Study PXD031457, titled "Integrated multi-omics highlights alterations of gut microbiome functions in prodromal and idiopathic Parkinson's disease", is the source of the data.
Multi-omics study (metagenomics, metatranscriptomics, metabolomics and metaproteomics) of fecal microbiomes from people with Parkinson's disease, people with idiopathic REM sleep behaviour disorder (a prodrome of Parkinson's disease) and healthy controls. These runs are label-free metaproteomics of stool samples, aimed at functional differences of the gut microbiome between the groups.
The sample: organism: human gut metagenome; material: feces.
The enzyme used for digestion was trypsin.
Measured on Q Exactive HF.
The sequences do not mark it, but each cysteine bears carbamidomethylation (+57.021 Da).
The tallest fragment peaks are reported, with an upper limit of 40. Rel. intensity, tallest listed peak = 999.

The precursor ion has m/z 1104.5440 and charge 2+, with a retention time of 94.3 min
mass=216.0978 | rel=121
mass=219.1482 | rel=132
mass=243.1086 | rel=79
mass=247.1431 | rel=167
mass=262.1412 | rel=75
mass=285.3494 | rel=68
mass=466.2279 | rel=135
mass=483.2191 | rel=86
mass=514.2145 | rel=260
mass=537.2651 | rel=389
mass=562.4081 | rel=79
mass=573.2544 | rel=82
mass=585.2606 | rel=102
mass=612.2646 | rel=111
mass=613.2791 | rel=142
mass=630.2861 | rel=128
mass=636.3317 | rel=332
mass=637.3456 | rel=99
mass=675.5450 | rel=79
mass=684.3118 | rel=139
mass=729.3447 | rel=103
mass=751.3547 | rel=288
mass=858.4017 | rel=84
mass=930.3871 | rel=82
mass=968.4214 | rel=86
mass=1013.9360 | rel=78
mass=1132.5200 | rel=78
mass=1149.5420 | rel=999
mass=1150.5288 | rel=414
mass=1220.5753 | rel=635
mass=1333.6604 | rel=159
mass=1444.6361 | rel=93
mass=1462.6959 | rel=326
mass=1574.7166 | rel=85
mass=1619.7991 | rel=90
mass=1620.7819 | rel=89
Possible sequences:
* VFAGNTGVEIAPTAEDVAGFDK 90%
Chemical formula: C98H150N24O34
Precursor error: -0.5 ppm
Matched intensity: 78%
Bond coverage: 10 of 21
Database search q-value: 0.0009
Fragment matches: 262.1412 = y2 | 466.2279 = y4 | 537.2651 = y5 | 636.3317 = y6 | 751.3547 = y7 | 1149.5420 = y11 | 1220.5753 = y12 | 1333.6604 = y13 | 1462.6959 = y14 | 247.1431 = b2 | 1132.5200 = y11-17 | 630.2861 = b7-17 | 858.4017 = b9-17 | 219.1482 = a2 | 216.0978 = internal NT | 243.1086 = internal AGN | 514.2145 = internal PTAED | 613.2791 = internal PTAEDV | 637.3456 = y6+i | 1150.5288 = y11+i